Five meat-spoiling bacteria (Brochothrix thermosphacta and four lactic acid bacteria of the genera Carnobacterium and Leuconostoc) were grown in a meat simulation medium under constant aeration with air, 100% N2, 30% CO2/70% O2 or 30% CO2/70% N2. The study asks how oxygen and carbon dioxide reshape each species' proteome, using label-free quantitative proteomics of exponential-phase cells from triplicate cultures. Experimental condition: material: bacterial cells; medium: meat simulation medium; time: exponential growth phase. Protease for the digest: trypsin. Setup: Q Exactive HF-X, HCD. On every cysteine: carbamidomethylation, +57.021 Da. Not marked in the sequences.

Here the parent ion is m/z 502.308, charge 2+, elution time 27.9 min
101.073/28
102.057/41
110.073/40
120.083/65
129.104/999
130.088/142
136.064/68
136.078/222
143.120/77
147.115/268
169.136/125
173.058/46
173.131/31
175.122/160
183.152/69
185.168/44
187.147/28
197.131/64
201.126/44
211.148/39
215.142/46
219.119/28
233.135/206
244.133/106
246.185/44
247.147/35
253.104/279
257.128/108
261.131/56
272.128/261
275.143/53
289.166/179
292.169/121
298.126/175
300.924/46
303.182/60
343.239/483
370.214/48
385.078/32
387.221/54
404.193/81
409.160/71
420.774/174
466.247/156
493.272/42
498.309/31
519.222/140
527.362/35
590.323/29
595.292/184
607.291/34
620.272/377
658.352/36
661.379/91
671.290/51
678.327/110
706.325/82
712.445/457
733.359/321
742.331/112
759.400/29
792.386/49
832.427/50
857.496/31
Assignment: YKGQAIPVK (99%)
Molecular formula: C47H78N12O12; Calculated mass: 1002.5862 Da; Explained intensity: 42%; Protein: ABC transporter ATP-binding protein (RAK27_16185, A0AAW9JUG1); Protein's organism: Carnobacterium maltaromaticum; Measured neutral mass: 1002.601 Da; Stretches of unproven order: G3-Q4, A5-I6
Peak annotations:
101.073/28 = immonium Q
102.057/41 = n/a
110.073/40 = n/a
120.083/65 = n/a
129.104/999 = y1-H2O
130.088/142 = y1-NH3
136.064/68 = n/a
136.078/222 = immonium Y
143.120/77 = n/a
147.115/268 = y1
169.136/125 = n/a
173.058/46 = n/a
173.131/31 = n/a
175.122/160 = n/a
183.152/69 = n/a
185.168/44 = n/a
187.147/28 = n/a
197.131/64 = n/a
201.126/44 = n/a
211.148/39 = n/a
215.142/46 = n/a
219.119/28 = n/a
233.135/206 = n/a
244.133/106 = n/a
246.185/44 = y2
247.147/35 = n/a
253.104/279 = n/a
257.128/108 = int(GQA)
261.131/56 = n/a
272.128/261 = n/a
275.143/53 = b2-NH3
289.166/179 = n/a
292.169/121 = b2
298.126/175 = n/a
300.924/46 = n/a
303.182/60 = n/a
343.239/483 = y3
370.214/48 = int(GQAI)
385.078/32 = n/a
387.221/54 = n/a
404.193/81 = n/a
409.160/71 = n/a
420.774/174 = y8++
466.247/156 = n/a
493.272/42 = n/a
498.309/31 = n/a
519.222/140 = n/a
527.362/35 = y5
590.323/29 = n/a
595.292/184 = n/a
607.291/34 = n/a
620.272/377 = n/a
658.352/36 = n/a
661.379/91 = b6
671.290/51 = n/a
678.327/110 = n/a
706.325/82 = n/a
712.445/457 = y7
733.359/321 = n/a
742.331/112 = n/a
759.400/29 = n/a
792.386/49 = n/a
832.427/50 = n/a
857.496/31 = b8